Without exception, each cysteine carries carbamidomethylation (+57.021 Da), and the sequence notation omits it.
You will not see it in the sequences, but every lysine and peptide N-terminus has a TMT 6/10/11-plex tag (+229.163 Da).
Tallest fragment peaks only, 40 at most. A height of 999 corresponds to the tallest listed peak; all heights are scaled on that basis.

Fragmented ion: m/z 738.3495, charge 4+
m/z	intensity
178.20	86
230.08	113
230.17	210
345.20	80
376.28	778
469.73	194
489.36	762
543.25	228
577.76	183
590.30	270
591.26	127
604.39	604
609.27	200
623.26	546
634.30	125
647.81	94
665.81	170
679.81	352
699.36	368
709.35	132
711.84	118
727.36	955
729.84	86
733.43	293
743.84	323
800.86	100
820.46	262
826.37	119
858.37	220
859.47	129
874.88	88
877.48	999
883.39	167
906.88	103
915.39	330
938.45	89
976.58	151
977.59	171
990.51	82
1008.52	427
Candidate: DGTSHPNM[Oxidation]CLQNDNLMGSEDLK
Probability correct: 99%
Alternatives: nothing close
PTMs: oxidation on M8 | Monoisotopic mass: 2949.3672 Da | Mass error: +0.6 ppm | Cleavages seen: 18 of 21 | Protein: Pyrethroid hydrolase Ces2e (Ces2e, Q8BK48) | Taxon: Mus musculus
Peak labels: 877.48 y6, 727.36 b5, 376.28 y1, 489.36 y2, 604.39 y3, 623.26 b9(2+), 1008.52 y7, 699.36 a5, 679.81 b10(2+), 915.39 b14(2+), 743.84 b11(2+), 733.43 y4, 590.30 b4, 820.46 y5, 543.25 b8(2+), 858.37 b13(2+), 230.17 intact tag, 469.73 b7(2+), 709.35 b5-H2O, 859.47 y6-H2O, 230.08 int ND, 906.88 b14-NH3(2+), 800.86 b12(2+), 938.45 b7, 990.51 y7-H2O, 345.20 b1

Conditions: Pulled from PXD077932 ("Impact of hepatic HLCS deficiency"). Source species: Mus musculus. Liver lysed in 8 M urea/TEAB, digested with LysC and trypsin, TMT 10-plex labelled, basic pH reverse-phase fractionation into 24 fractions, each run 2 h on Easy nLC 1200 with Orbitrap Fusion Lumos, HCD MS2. Recorded for this sample: run type: fraction series; material: liver; genotype: Hlcs floxed; time: 24 h fasted; tmt mix: eGFP-injected control and iCre-injected Hlcs liver knockout; fraction: 20. Proteolysis was carried out with trypsin. For these measurements the instrument was Orbitrap Fusion Lumos and fragmentation was done by HCD.